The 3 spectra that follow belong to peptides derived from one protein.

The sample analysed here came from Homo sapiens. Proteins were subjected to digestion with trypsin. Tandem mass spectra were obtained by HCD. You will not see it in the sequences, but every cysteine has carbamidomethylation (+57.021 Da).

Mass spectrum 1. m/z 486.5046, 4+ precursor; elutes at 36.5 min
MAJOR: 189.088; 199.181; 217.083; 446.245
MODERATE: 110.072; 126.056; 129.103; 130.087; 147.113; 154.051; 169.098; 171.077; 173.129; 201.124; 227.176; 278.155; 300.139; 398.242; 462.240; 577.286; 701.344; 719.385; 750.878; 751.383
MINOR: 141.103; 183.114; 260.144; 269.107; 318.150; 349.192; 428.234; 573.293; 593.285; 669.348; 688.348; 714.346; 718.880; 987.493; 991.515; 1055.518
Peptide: ILSEVTRPM[Oxidation]SVHMPAMK, 98%
Peak assignments:
mz,ion
110.072,imm. H
129.103,y1-H2O
130.087,y1-NH3
141.103,int PA-CO
147.113,y1
169.098,int PA
173.129,int LS-CO
183.114,int LS-H2O
189.088,int SE-CO
199.181,a2
201.124,int LS
217.083,int SE
227.176,b2
260.144,y2-H2O
269.107,int HM
278.155,y2
300.139,int MPA
349.192,y3
428.234,y4-H2O
446.245,y4
577.286,y5
669.348,y12-CH4SO^2+
701.344,y12^2+
714.346,y6
718.880,y13-CH4SO^2+
719.385,y13-CH4SO^2+ 13C
750.878,y13^2+
751.383,y13^2+ 13C

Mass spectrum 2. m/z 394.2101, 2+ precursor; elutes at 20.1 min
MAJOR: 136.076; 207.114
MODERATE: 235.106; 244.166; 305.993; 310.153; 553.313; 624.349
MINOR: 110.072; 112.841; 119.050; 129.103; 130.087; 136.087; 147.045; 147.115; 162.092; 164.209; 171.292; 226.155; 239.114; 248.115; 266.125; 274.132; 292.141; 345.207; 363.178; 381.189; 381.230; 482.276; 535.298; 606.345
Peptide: YAATHPK, 99%
Peak assignments:
mz,ion
110.072,imm. H
129.103,y1-H2O
130.087,y1-NH3
136.076,imm. Y
147.115,y1
207.114,a2
226.155,y2-H2O
235.106,b2
239.114,int TH
244.166,y2
292.141,int ATH-H2O
310.153,int ATH
381.189,int AATH
381.230,y3
482.276,y4
535.298,y5-H2O
553.313,y5
606.345,y6-H2O
624.349,y6

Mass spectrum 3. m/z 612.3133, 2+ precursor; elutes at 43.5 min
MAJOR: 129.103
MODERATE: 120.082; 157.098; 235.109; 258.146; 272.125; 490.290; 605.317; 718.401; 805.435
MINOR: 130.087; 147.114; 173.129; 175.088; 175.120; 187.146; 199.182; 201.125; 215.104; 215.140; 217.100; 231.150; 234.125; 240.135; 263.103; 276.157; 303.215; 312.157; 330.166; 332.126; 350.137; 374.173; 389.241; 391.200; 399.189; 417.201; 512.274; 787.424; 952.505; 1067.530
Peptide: GVN[Deamidated]FSLDTIEK, 99%
Peak assignments:
mz,ion
120.082,imm. F
129.103,a2
130.087,y1-NH3
147.114,y1
157.098,b2
173.129,int SL-CO
187.146,int TI-CO
201.125,int SL
215.104,int VN[Deamidated]
215.140,int TI
217.100,int FS-H2O
235.109,int FS
258.146,y2-H2O
263.103,int N[Deamidated]F
272.125,b3
276.157,y2
312.157,int LDT-H2O
330.166,int LDT
332.126,int N[Deamidated]FS-H2O
350.137,int N[Deamidated]FS
389.241,y3
417.201,int SLDT
490.290,y4
605.317,y5
718.401,y6
787.424,y7-H2O
805.435,y7
952.505,y8
1067.530,y9

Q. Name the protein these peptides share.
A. Cerebral dopamine neurotrophic factor (CDNF, Q49AH0).

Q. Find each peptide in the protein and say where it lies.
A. GVNFSLDTIEK (55-65), ILSEVTRPMSVHMPAMK (95-111), YAATHPK (178-184).

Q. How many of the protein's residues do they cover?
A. Coverage = 35/187 residues = 19%.